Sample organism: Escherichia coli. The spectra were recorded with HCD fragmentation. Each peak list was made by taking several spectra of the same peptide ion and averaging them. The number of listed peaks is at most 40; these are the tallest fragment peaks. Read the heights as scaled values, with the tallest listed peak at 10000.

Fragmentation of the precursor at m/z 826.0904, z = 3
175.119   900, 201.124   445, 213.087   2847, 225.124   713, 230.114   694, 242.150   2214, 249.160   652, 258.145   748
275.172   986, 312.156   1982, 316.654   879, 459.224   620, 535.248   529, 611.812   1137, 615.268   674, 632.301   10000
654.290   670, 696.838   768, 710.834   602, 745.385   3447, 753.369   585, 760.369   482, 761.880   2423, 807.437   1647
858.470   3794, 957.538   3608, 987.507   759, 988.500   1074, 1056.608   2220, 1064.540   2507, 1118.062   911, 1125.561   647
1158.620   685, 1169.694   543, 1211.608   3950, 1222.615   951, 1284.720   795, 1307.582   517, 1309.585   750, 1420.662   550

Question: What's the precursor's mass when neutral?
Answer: 2475.249 Da, where the mass equals 3 times (m/z − 1.00728).

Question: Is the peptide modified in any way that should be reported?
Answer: Yes, report deamidation on N11.

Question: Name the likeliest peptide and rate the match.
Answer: LQEDESFTNKN(+0.98)IVVILPSSGER (probable); else LQEDESFTN(+0.98)KNIVVILPSSGER (unlikely)
Same sequence; the site is what is uncertain.

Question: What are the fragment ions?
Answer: 175.119 y1 | 535.248 y5 | 632.301 y6 | 316.654 y6^2 | 745.385 y7 | 858.470 y8 | 957.538 y9 | 1056.608 y10 | 1169.694 y11 | 1284.720 y12 | 1118.062 y20^2 | 242.150 b2 | 615.268 b5 | 1307.582 b11 | 654.290 b11^2 | 1420.662 b12 | 710.834 b12^2 | 760.369 b13^2 | 987.507 y18-NH3^2 | 225.124 b2-NH3 | 459.224 int TNKN(+0.98)

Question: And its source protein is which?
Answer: Cysteine synthase A (cysK, P0ABK5), residues 284 to 305.